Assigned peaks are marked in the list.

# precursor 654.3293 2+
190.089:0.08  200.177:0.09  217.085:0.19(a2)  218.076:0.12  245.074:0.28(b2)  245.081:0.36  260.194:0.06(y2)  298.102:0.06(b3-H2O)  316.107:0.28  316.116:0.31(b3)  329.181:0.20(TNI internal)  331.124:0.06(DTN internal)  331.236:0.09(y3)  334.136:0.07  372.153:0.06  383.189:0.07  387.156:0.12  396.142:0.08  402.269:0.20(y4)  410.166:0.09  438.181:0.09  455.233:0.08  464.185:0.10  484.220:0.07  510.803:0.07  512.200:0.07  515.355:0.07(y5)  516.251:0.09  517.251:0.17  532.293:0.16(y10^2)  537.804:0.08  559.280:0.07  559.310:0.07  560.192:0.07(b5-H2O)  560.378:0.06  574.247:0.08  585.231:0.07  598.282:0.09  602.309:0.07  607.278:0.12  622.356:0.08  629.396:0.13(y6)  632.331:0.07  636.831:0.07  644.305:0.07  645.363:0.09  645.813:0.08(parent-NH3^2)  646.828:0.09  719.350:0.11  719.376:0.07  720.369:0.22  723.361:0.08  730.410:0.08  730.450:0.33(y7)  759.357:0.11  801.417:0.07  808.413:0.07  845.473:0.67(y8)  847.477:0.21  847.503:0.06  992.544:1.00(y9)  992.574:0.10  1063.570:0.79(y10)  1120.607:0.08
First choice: DEAFDTNIAALK
Reliability: 0.99
Modified residues: none; Mass error: +2.7 ppm; Cleavages seen: 9 of 11; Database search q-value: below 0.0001; Taxon: Brucella abortus; Neutral mass: 1306.644 Da; Order not shown by the fragments: D1-E2, L11-K12

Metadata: Species: Brucella abortus. The protein sample was treated with trypsin for digestion. Data acquired on timsTOF Pro.